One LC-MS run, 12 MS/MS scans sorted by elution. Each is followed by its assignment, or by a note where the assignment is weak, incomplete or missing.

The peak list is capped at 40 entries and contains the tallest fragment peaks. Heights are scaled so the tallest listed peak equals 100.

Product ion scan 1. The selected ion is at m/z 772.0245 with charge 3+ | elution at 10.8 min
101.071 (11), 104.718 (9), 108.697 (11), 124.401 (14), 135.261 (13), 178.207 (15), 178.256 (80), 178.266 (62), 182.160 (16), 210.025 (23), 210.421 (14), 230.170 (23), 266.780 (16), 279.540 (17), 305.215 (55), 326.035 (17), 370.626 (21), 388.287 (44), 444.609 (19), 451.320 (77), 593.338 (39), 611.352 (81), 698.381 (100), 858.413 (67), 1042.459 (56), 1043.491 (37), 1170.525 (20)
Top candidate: K[TMTpro]C[Carbamidomethyl]SC[Carbamidomethyl]SDQTGQC[Carbamidomethyl]SC[Carbamidomethyl]K[TMTpro]
Confidence: 95%
Matched peaks:
mz,ion
451.32,y1
611.35,y2
698.38,y3
858.41,y4
1043.49,y6
593.34,b2
1042.46,b6
1170.53,b7
101.07,Imm-Q
305.22,cleaved tag

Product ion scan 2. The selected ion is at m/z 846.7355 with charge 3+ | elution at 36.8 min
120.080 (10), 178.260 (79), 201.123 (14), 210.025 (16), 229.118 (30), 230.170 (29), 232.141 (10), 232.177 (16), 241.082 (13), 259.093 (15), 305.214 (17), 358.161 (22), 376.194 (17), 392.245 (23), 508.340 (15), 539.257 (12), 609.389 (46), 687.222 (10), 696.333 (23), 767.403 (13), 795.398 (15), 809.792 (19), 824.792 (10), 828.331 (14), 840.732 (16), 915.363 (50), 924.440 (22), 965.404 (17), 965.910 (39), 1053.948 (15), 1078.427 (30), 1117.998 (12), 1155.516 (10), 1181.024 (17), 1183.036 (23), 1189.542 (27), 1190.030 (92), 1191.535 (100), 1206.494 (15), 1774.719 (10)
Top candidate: [TMTpro]-SC[Carbamidomethyl]SGVEFSTSGSSNTDTGK[TMTpro] plus a sodium ion in place of a proton (+21.982 Da), site not determined
Confidence: 40%
Matched peaks:
mz,ion
508.34,y2
609.39,y3
392.25,b1
696.33,b4
795.40,b5
924.44,b6
767.40,a5
840.73,precursor-H2O³⁺
120.08,Imm-F
305.21,cleaved tag

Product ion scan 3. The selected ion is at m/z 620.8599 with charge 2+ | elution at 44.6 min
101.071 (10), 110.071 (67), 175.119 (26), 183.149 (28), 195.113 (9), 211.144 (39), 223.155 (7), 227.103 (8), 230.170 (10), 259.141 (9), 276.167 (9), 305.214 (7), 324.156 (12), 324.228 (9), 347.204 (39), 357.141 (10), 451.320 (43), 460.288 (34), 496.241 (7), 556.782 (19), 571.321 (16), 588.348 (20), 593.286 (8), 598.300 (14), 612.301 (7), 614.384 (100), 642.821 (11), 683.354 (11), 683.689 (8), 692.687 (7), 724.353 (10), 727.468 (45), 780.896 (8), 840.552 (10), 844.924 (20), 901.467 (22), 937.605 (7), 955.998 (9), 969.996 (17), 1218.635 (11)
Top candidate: SDTPLIYK[TMTpro]
Confidence: 99%
Matched peaks:
mz,ion
451.32,y1
614.38,y2
727.47,y3
840.55,y4
937.61,y5
496.24,b5-H2O
324.23,internal PLI
305.21,cleaved tag

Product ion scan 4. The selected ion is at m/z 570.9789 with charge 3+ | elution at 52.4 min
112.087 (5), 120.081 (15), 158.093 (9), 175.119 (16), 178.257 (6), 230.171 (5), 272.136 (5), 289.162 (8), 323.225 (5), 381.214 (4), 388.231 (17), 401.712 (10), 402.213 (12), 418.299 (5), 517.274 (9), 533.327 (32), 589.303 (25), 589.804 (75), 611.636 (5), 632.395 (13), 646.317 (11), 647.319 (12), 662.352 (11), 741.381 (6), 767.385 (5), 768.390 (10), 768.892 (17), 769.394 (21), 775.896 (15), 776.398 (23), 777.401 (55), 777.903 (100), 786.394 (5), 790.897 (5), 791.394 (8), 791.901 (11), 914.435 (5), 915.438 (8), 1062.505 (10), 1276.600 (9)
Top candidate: [TMTpro]-IDVFEREEVGGR isolated at M+1
Confidence: 99%
Matched peaks:
mz,ion
175.12,y1
289.16,y3
388.23,y4
517.27,y5
646.32,y6
401.71,y7²⁺
589.30,y10²⁺
418.30,b1
533.33,b2
632.40,b3
158.09,y1-NH3
272.14,y3-NH3
914.44,y8-NH3
112.09,Imm-R-NH3
120.08,Imm-F
402.21,y7²⁺ M+1
589.80,y10²⁺ M+1
647.32,y6 M+1
915.44,y8-NH3 M+1

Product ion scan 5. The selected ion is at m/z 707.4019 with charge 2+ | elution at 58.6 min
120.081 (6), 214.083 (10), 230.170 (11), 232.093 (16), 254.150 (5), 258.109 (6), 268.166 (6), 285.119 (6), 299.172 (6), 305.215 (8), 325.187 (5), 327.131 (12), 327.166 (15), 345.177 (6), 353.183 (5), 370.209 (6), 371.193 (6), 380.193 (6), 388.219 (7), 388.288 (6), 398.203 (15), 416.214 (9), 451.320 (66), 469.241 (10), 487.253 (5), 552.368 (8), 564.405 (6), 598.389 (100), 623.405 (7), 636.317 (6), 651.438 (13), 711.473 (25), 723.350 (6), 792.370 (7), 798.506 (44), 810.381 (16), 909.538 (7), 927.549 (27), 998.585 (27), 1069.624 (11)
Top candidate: SGSLAAESIFK[TMTpro]
Confidence: 99%
Matched peaks:
mz,ion
451.32,y1
598.39,y2
711.47,y3
798.51,y4
927.55,y5
998.59,y6
1069.62,y7
232.09,b3
345.18,b4
416.21,b5
487.25,b6
909.54,y5-H2O
214.08,b3-H2O
327.17,b4-H2O
398.20,b5-H2O
469.24,b6-H2O
388.22,a5
120.08,Imm-F
305.22,cleaved tag

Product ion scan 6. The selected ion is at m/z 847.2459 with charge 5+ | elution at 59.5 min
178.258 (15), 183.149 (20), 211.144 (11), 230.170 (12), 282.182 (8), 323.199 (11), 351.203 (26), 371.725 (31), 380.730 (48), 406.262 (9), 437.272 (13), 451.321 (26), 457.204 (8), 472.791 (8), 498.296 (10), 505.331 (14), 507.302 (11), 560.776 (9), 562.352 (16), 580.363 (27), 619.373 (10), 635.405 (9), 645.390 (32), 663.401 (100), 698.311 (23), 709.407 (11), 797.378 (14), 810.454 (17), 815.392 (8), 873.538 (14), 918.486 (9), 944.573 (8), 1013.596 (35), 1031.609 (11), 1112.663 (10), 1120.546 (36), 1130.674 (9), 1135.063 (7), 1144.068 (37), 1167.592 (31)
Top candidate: [TMTpro]-TVGTPIASVPGSTNTGTVPGSEK[TMTpro]DSDPMETEEK[TMTpro] isolated at M+1
Confidence: 85%
Matched peaks:
mz,ion
451.32,y1
580.36,y2
709.41,y3
810.45,y4
1167.59,y7
1144.07,y15²⁺
406.26,b1
505.33,b2
562.35,b3
663.40,b4
873.54,b6
944.57,b7
1031.61,b8
1130.67,b9
1135.06,y15-H2O²⁺
645.39,b4-H2O
1013.60,b8-H2O
1112.66,b9-H2O
635.41,a4
183.15,internal PI-CO
211.14,internal PI
282.18,internal PIA
457.20,internal PGSTN
918.49,internal PGSEK[TMTpro]D

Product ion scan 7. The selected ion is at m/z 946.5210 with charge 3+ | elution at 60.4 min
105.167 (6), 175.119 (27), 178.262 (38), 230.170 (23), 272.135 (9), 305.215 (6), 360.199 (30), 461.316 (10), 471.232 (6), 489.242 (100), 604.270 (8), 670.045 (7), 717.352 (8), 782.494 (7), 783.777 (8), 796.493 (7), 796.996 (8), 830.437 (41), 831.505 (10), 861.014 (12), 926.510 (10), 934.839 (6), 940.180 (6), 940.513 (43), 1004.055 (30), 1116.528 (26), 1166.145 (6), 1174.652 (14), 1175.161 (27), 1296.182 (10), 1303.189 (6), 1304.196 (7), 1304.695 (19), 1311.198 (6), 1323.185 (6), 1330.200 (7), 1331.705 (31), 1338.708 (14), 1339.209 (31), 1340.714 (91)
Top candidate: [TMTpro]-RQIENTLK[TMTpro]EGNDILDEANR isolated at M+1
Confidence: 99%
Matched peaks:
mz,ion
175.12,y1
360.20,y3
489.24,y4
604.27,y5
717.35,y6
830.44,y7
1116.53,y10
461.32,b1
831.51,b4
796.49,b8²⁺
861.01,b9²⁺
1004.06,b12²⁺
1174.65,b15²⁺
272.14,y2-NH3
471.23,y4-H2O
1166.15,b15-NH3²⁺
940.18,precursor-H2O³⁺
940.51,precursor-NH3³⁺
305.22,cleaved tag
797.00,b8²⁺ M+1
1175.16,b15²⁺ M+1

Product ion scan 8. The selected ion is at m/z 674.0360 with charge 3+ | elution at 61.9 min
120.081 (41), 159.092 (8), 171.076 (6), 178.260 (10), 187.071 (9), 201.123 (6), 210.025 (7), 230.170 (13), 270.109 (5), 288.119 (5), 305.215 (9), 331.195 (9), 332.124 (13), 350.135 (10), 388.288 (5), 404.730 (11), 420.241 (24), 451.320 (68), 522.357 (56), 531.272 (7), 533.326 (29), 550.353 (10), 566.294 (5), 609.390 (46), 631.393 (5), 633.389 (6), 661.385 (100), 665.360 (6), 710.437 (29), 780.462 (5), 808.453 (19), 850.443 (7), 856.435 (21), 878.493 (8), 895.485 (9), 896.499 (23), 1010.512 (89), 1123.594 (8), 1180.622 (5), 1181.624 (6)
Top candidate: [TMTpro]-DLQFSDIGETSAK[TMTpro] isolated at M+1
Confidence: 99%
Matched peaks:
mz,ion
451.32,y1
522.36,y2
609.39,y3
710.44,y4
896.50,y6
420.24,b1
533.33,b2
661.39,b3
808.45,b4
895.49,b5
1010.51,b6
1123.59,b7
1180.62,b8
878.49,y6-H2O
633.39,a3
780.46,a4
187.07,internal GE
270.11,internal GET-H2O
288.12,internal GET
332.12,internal FSD-H2O
350.14,internal FSD
120.08,Imm-F
305.22,cleaved tag
1181.62,b8 M+1

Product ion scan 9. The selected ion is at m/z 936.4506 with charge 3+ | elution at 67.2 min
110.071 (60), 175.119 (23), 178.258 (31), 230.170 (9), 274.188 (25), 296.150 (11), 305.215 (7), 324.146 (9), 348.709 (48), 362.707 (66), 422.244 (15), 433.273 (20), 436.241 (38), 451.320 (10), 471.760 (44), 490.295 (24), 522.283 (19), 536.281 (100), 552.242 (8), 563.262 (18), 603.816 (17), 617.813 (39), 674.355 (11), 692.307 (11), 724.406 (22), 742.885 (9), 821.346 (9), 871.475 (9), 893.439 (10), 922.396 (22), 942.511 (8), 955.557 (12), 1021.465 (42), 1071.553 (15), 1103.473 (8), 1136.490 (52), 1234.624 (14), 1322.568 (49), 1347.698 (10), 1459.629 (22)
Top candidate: [TMTpro]-QGPHFAEYLHWDVTEEC[Carbamidomethyl]EVR isolated at M+1
Confidence: 99%
Matched peaks:
mz,ion
175.12,y1
274.19,y2
563.26,y4
692.31,y5
821.35,y6
922.40,y7
1021.47,y8
1136.49,y9
1322.57,y10
1459.63,y11
433.27,b1
490.30,b2
724.41,b4
362.71,b4²⁺
871.48,b5
436.24,b5²⁺
942.51,b6
471.76,b6²⁺
1071.55,b7
536.28,b7²⁺
1234.62,b8
617.81,b8²⁺
1347.70,b9
674.36,b9²⁺
742.89,b10²⁺
893.44,b12²⁺
296.15,internal HW-CO
324.15,internal HW
110.07,Imm-H
305.22,cleaved tag

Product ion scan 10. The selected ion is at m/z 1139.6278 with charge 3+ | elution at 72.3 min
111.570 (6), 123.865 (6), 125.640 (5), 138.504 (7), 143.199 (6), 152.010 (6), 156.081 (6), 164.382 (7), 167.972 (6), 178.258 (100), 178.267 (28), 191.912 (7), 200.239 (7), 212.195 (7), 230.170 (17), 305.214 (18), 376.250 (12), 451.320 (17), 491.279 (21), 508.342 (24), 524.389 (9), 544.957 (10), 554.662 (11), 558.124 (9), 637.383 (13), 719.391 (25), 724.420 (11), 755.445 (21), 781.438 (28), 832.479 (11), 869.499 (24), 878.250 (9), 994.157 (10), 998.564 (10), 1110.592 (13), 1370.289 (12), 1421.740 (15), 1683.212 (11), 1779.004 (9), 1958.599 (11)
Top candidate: [TMTpro]-ADLDISGTK[TMTpro]VEVSAPDVSIEGSEGK[TMTpro] isolated at M+1
Confidence: 99%
Matched peaks:
mz,ion
451.32,y1
508.34,y2
637.38,y3
724.42,y4
781.44,y5
1110.59,y8
1421.74,y11
376.25,b1
491.28,b2
719.39,b4
832.48,b5
755.45,b9²⁺
869.50,b11²⁺
305.21,cleaved tag

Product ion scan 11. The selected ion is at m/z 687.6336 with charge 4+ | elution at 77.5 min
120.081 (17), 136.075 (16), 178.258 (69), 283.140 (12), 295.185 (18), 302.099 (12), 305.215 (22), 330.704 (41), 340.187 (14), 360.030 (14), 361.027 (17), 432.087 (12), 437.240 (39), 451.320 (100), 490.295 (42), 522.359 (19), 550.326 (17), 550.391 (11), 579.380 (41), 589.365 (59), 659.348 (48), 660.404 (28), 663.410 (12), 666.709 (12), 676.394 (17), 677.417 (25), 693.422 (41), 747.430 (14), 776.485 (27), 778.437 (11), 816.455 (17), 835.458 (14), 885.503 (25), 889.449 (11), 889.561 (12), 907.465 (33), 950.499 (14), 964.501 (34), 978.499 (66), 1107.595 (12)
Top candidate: [TMTpro]-GQVASC[Carbamidomethyl]APPLEILN[Deamidated]GEINGAK[TMTpro]
Confidence: 50%
Other contenders: [TMTpro]-GQVASC[Carbamidomethyl]APPLEILNGEINGAK[TMTpro] isolated at M+1 40%
The extra dalton could be deamidation or an isotope peak.
Matched peaks, assuming the first:
mz,ion
451.32,y1
522.36,y2
579.38,y3
693.42,y4
1107.60,y8
885.50,y14²⁺
490.30,b2
589.37,b3
660.40,b4
747.43,b5
907.47,b6
978.50,b7
676.39,y4-NH3
889.45,b6-H2O
302.10,internal N[Deamidated]GE
340.19,internal PLE
437.24,internal PPLE
550.33,internal PPLEI
663.41,internal PPLEIL
305.22,cleaved tag

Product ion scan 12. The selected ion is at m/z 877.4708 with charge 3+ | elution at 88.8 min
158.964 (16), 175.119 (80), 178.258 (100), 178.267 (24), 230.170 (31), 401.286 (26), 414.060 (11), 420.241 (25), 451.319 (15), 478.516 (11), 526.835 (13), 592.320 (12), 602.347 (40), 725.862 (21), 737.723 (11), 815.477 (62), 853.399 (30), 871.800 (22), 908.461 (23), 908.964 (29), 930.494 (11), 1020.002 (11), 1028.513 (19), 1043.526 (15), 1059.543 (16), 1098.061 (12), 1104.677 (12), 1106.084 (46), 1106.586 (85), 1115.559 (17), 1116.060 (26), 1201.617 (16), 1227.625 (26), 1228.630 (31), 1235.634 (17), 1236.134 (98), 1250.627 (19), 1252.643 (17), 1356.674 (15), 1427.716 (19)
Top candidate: [TMTpro]-DSK[TMTpro]LEAPAEEDVWEILR with a sodium ion in place of a proton (+21.982 Da) (unlocalised)
Confidence: 90%
Matched peaks:
mz,ion
175.12,y1
401.29,y3
815.48,y6
930.49,y7
1059.54,y8
1356.67,y11
1427.72,y12
1106.08,y16²⁺
737.72,y16³⁺
420.24,b1
526.84,b4²⁺
602.35,b5²⁺
908.46,b11²⁺
1115.56,b14²⁺
1228.63,b16²⁺
871.80,precursor-NH3³⁺
908.96,b11²⁺ M+1
1106.59,y16²⁺ M+1
1116.06,b14²⁺ M+1

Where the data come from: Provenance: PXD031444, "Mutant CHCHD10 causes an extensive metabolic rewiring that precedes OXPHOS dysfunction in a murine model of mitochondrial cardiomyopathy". The sample was prepared from Mus musculus. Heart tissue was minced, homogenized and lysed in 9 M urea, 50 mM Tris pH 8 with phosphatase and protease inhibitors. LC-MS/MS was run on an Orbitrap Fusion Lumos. Recorded for this sample: material: heart. The proteins had been digested by trypsin. The peptide ions were fragmented by HCD; the mass spectrometer was Orbitrap Fusion Lumos.